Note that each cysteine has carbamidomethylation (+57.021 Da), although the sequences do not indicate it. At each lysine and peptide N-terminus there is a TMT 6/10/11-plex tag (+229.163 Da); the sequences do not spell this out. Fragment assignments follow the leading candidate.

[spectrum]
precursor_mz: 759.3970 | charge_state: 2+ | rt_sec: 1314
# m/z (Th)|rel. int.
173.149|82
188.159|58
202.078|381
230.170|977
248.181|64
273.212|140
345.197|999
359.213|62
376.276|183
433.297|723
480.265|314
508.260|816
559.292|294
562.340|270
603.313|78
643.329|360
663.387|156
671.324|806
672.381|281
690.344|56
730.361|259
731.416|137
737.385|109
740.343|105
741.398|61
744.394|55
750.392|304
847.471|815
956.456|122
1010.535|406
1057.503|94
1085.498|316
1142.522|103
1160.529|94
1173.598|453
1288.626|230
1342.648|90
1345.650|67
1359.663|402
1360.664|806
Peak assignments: 230.170 is tag ion, 345.197 is b1, 376.276 is y1, 433.297 is y2, 480.265 is a2, 508.260 is b2, 562.340 is y3, 643.329 is a3, 663.387 is y4, 671.324 is b3, 740.343 is b4-H2O, 750.392 is precursor-H2O++, 847.471 is y6, 956.456 is b6, 1010.535 is y7, 1057.503 is a7, 1085.498 is b7, 1142.522 is b8, 1173.598 is y8
ID: DYYSPTEGK
Estimated probability: 99%
Runners-up: none in contention
Modified residues: only the fixed ones
Molecular formula: C63[13C]8H106N12[15N]2O22
Calculated mass: 1516.7815 Da
Precursor mass error: -1.4 ppm
Share of listed intensity explained: 69%
Cleavages seen: 7 of 8
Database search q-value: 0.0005
Neutral mass: 1516.779 Da

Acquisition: Sample organism: Chryseobacterium sp. P567. Experimental condition: strain: WX1; material: cells; time: 24 h; medium: doxycycline degradation medium. Digestion of the proteins employed trypsin. Spectra were recorded on Orbitrap Exploris 480 using HCD fragmentation.